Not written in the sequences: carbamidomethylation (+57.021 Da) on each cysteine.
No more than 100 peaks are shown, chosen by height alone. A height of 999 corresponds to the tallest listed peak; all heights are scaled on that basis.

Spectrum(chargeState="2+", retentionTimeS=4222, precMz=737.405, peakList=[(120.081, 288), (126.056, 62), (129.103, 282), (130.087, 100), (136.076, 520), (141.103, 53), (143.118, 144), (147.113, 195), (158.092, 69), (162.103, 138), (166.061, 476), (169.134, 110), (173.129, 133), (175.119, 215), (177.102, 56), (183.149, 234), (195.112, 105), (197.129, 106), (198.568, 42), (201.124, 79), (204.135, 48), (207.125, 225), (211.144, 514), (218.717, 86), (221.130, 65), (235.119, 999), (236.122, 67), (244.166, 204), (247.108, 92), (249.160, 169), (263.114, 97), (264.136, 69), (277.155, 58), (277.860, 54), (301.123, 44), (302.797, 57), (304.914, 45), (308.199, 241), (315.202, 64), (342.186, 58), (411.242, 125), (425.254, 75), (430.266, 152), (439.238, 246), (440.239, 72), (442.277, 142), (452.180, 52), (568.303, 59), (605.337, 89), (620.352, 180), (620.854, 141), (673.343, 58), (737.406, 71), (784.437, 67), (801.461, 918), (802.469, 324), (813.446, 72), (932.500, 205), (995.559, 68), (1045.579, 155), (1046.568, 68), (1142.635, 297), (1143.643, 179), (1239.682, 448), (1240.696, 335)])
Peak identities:
175.119 y1 +R
442.277 y4 +PVA
605.337 y5 +Y
801.461 y7 +PV
932.500 y8 +M
1045.579 y9 +L
1142.635 y10 +P
1239.682 y11 +P
620.352 y11^2
235.119 b2 +PH
673.343 b6
158.092 y1-NH3
425.254 y4-NH3
784.437 y7-NH3
207.125 a2
737.406 precursor^2
169.134 int PV-CO
183.149 int PL-CO
195.112 int PP
197.129 int PV
211.144 int PL
308.199 int PPL
342.186 int PLM
439.238 int PPLM
136.076 Y immonium
236.122 b2 13C
440.239 int PPLM 13C
620.854 y11^2 13C
802.469 y7 13C
1143.643 y10 13C
1240.696 y11 13C
Sequences that fit:
#1 PHPPLMPVYPVAR: firm
Modifications: none
Molecular formula: C70H108N18O15S
Theoretical neutral mass: 1472.7962 Da
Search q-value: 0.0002
Protein: Stringent starvation protein A (sspA, B4EXM1)
Protein positions: 84-96
Cleavage: one end was not made by the enzyme

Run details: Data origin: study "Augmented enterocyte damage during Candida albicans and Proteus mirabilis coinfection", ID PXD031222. The study covers Candida albicans and Proteus mirabilis HI4320. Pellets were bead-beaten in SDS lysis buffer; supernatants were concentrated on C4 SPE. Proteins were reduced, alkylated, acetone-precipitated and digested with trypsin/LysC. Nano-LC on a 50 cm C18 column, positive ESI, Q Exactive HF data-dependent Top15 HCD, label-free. Sample conditions: strain: HI4320; medium: KBM cell culture medium; treatment: none (unconditioned medium); time: 5 h. Digested with trypsin. Acquisition was done on Q Exactive HF.